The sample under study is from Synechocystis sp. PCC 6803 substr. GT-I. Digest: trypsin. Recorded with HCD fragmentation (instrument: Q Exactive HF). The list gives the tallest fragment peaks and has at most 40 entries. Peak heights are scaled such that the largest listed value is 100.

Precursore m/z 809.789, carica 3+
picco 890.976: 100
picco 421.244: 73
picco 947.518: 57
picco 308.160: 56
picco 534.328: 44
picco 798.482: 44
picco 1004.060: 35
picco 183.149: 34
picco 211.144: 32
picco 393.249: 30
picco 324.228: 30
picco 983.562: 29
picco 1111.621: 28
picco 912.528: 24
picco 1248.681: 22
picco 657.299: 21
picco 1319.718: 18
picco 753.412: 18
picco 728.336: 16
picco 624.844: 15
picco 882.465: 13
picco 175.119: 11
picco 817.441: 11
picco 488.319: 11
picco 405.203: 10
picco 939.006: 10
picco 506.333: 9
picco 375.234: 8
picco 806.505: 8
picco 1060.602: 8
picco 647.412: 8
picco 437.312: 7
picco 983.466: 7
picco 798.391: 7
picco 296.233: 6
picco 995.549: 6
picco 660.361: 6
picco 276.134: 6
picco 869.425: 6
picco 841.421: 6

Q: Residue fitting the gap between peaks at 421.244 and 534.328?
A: Measured gap 113.084 versus residue mass 113.084: a match to leucine or isoleucine (L/I).

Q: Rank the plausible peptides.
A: (-17.03)-QVPLLIFQSVAHQANPNVLSLR (high, 99%)

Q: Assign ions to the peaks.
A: 175.119 [y1] | 183.149 [int PL-28] | 211.144 [int PL] | 276.134 [int FQ] | 308.160 [b3] | 324.228 [int PLL] | 375.234 [y3] | 393.249 [a4] | 421.244 [b4] | 437.312 [int PLLI] | 488.319 [y4] | 506.333 [a5] | 534.328 [b5] | 624.844 [y11^2+] | 647.412 [b6] | 660.361 [y12^2+] | 753.412 [y14^2+] | 798.482 [y7] | 817.441 [y15^2+] | 882.465 [y16-17^2+] | 890.976 [y16^2+] | 912.528 [y8] | 939.006 [y17-17^2+] | 947.518 [y17^2+] | 983.562 [y9] | 995.549 [y18-17^2+] | 1004.060 [y18^2+] | 1060.602 [y19^2+] | 1111.621 [y10] | 1248.681 [y11] | 1319.718 [y12]

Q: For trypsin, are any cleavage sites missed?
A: Count: 0.

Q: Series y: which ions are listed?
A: y1, y3, y4, y7, y8, y9, y10, y11, y12, y14, y15, y16, y17, y18 and y19.

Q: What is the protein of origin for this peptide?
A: Glucose-6-phosphate 1-dehydrogenase (zwf, P73411), residues 374 to 395.

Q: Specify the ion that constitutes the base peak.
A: For m/z 890.976, the assignment is y16^2+: the last 16 residues (FQSVAHQANPNVLSLR), charge 2+.